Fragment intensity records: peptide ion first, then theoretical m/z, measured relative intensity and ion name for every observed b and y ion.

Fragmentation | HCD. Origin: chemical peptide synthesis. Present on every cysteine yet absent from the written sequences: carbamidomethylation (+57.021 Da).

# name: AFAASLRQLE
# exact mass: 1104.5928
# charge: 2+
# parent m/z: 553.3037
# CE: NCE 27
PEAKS
mz 148.060 abund 15 y1;
mz 219.113 abund 84 b2;
mz 261.145 abund 8 y2;
mz 290.150 abund 53 b3;
mz 361.187 abund 9 b4;
mz 373.214 abund 2 y6^2+;
mz 389.203 abund 2 y3;
mz 408.732 abund 2 y7^2+;
mz 423.235 abund 8 b8^2+;
mz 444.251 abund 7 y8^2+;
mz 448.219 abund 3 b5;
mz 479.777 abund 3 b9^2+;
mz 517.785 abund 4 y9^2+;
mz 545.304 abund 16 y4;
mz 561.303 abund 1 b6;
mz 658.388 abund 18 y5;
mz 717.404 abund 7 b7;
mz 745.420 abund 60 y6;
mz 816.457 abund 60 y7;
mz 845.463 abund 15 b8;
mz 887.495 abund 100 y8;
mz 958.547 abund 8 b9;
mz 1034.563 abund 1 y9

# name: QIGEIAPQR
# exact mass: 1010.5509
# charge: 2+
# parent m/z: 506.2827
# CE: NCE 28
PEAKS
mz 175.119 abund 7 y1;
mz 242.150 abund 12 b2;
mz 400.230 abund 52 y3;
mz 428.214 abund 2 b4;
mz 471.267 abund 62 y4;
mz 584.352 abund 48 y5;
mz 713.394 abund 8 y6;
mz 770.416 abund 100 y7;
mz 883.500 abund 7 y8

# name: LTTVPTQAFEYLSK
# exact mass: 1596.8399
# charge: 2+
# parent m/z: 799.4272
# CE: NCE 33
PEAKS
mz 147.113 abund 4 y1;
mz 215.139 abund 21 b2;
mz 234.145 abund 13 y2;
mz 316.187 abund 14 b3;
mz 347.229 abund 7 y3;
mz 415.255 abund 3 b4;
mz 493.253 abund 1 y8^2+;
mz 510.292 abund 16 y4;
mz 543.777 abund 1 y9^2+;
mz 592.303 abund 32 y10^2+;
mz 639.335 abund 10 y5;
mz 641.838 abund 3 y11^2+;
mz 786.403 abund 13 y6;
mz 857.440 abund 13 y7;
mz 985.499 abund 9 y8;
mz 1086.547 abund 10 y9;
mz 1183.599 abund 100 y10;
mz 1282.668 abund 4 y11;
mz 1383.715 abund 4 y12;
mz 1484.763 abund 1 y13

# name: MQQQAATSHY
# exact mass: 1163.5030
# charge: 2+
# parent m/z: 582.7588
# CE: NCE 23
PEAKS
mz 182.081 abund 2 y1;
mz 260.106 abund 83 b2;
mz 319.140 abund 8 y2;
mz 388.165 abund 23 b3;
mz 406.172 abund 10 y3;
mz 453.209 abund 23 y8^2+;
mz 492.222 abund 15 b9^2+;
mz 507.220 abund 28 y4;
mz 516.224 abund 14 b4;
mz 517.239 abund 26 y9^2+;
mz 578.257 abund 36 y5;
mz 587.261 abund 16 b5;
mz 649.294 abund 41 y6;
mz 658.298 abund 12 b6;
mz 759.345 abund 6 b7;
mz 777.353 abund 38 y7;
mz 846.377 abund 2 b8;
mz 905.411 abund 100 y8;
mz 983.436 abund 1 b9;
mz 1033.470 abund 7 y9

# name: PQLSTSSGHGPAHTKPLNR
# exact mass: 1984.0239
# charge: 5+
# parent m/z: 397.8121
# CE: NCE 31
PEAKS
mz 175.119 abund 10 y1;
mz 226.119 abund 54 b2;
mz 250.153 abund 17 y4^2+;
mz 289.162 abund 6 y2;
mz 314.200 abund 3 y5^2+;
mz 339.203 abund 26 b3;
mz 364.209 abund 4 y10^3+;
mz 364.724 abund 8 y6^2+;
mz 402.246 abund 8 y3;
mz 409.895 abund 18 y11^3+;
mz 426.235 abund 11 b4;
mz 428.902 abund 7 y12^3+;
mz 433.254 abund 9 y7^2+;
mz 457.913 abund 11 y13^3+;
mz 468.772 abund 4 y8^2+;
mz 486.924 abund 26 y14^3+;
mz 499.299 abund 100 y4;
mz 517.299 abund 13 y9^2+;
mz 545.809 abund 36 y10^2+;
mz 614.339 abund 4 y11^2+;
mz 627.394 abund 18 y5;
mz 642.850 abund 6 y12^2+;
mz 728.441 abund 12 y6;
mz 729.882 abund 4 y14^2+

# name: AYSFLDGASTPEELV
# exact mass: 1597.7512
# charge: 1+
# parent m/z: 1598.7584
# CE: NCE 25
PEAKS
mz 582.292 abund 5 b5;
mz 586.308 abund 100 y5;
mz 687.356 abund 32 y6;
mz 697.319 abund 9 b6;
mz 754.341 abund 11 b7;
mz 774.388 abund 14 y7;
mz 825.378 abund 63 b8;
mz 902.447 abund 10 y9;
mz 912.410 abund 14 b9;
mz 1013.457 abund 35 b10;
mz 1017.474 abund 7 y10;
mz 1130.558 abund 6 y11;
mz 1239.553 abund 5 b12;
mz 1368.595 abund 8 b13;
mz 1481.679 abund 9 b14

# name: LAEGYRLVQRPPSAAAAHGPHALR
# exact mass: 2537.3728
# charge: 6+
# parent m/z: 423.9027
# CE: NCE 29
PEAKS
mz 175.119 abund 38 y1;
mz 185.128 abund 39 b2;
mz 248.653 abund 13 y4^2+;
mz 263.149 abund 11 y7^3+;
mz 286.828 abund 11 y8^3+;
mz 288.203 abund 19 y2;
mz 297.180 abund 17 y5^2+;
mz 310.507 abund 13 y9^3+;
mz 325.690 abund 60 y6^2+;
mz 334.186 abund 13 y10^3+;
mz 357.865 abund 6 y11^3+;
mz 359.240 abund 35 y3;
mz 394.220 abund 84 y7^2+;
mz 402.224 abund 8 b7^2+;
mz 429.738 abund 39 y8^2+;
mz 451.578 abund 7 y14^3+;
mz 465.257 abund 79 y9^2+;
mz 496.299 abund 18 y4;
mz 500.775 abund 43 y10^2+;
mz 536.294 abund 20 y11^2+;
mz 537.298 abund 9 b15^3+;
mz 546.297 abund 56 y16^3+;
mz 579.320 abund 15 y17^3+;
mz 579.810 abund 9 y12^2+;
mz 593.352 abund 59 y5;
mz 649.350 abund 12 b19^3+;
mz 650.373 abund 100 y6;
mz 676.863 abund 15 y14^2+;
mz 785.424 abund 16 y22^3+;
mz 787.432 abund 11 y7

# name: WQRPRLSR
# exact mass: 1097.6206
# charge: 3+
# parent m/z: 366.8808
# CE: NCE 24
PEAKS
mz 175.119 abund 35 y1;
mz 188.121 abund 2 y3^2+;
mz 236.127 abund 2 b3^2+;
mz 262.151 abund 9 y2;
mz 314.698 abund 100 y5^2+;
mz 315.145 abund 4 b2;
mz 362.704 abund 40 b5^2+;
mz 375.235 abund 27 y3;
mz 392.749 abund 14 y6^2+;
mz 419.246 abund 4 b6^2+;
mz 456.778 abund 35 y7^2+;
mz 462.762 abund 18 b7^2+;
mz 471.246 abund 17 b3

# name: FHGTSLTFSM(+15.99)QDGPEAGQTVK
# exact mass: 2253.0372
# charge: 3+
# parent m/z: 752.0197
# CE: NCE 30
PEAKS
mz 147.113 abund 33 y1;
mz 246.181 abund 11 y2;
mz 285.135 abund 42 b2;
mz 347.229 abund 27 y3;
mz 415.224 abund 35 y8^2+;
mz 443.204 abund 12 b4;
mz 443.735 abund 9 y9^2+;
mz 475.287 abund 5 y4;
mz 530.236 abund 6 b5;
mz 532.309 abund 45 y5;
mz 565.278 abund 6 y11^2+;
mz 603.346 abund 51 y6;
mz 638.796 abund 10 y12^2+;
mz 643.320 abund 32 b6;
mz 732.389 abund 11 y7;
mz 744.367 abund 45 b7;
mz 829.441 abund 56 y8;
mz 886.463 abund 100 y9;
mz 891.436 abund 36 b8;
mz 978.468 abund 25 b9;
mz 1001.490 abund 58 y10;
mz 1125.503 abund 13 b10;
mz 1129.548 abund 20 y11;
mz 1368.589 abund 7 b12;
mz 1425.610 abund 8 b13

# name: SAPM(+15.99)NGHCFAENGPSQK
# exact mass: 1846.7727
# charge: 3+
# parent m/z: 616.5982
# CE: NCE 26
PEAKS
mz 147.113 abund 3 y1;
mz 159.076 abund 22 b2;
mz 459.256 abund 3 y4;
mz 516.278 abund 6 y5;
mz 545.216 abund 1 b10^2+;
mz 569.253 abund 6 y10^2+;
mz 609.737 abund 1 b11^2+;
mz 630.321 abund 10 y6;
mz 637.783 abund 1 y11^2+;
mz 666.294 abund 2 y12^2+;
mz 723.315 abund 6 y13^2+;
mz 759.363 abund 8 y7;
mz 796.833 abund 10 y14^2+;
mz 830.400 abund 11 y8;
mz 845.359 abund 100 y15^2+;
mz 977.469 abund 5 y9;
mz 1137.499 abund 3 y10

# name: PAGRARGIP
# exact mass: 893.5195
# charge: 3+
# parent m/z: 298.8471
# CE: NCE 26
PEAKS
mz 116.071 abund 18 y1;
mz 169.097 abund 2 b2;
mz 333.693 abund 6 b7^2+;
mz 363.722 abund 13 y7^2+;
mz 390.235 abund 3 b8^2+;
mz 399.241 abund 100 y8^2+;
mz 513.314 abund 3 y5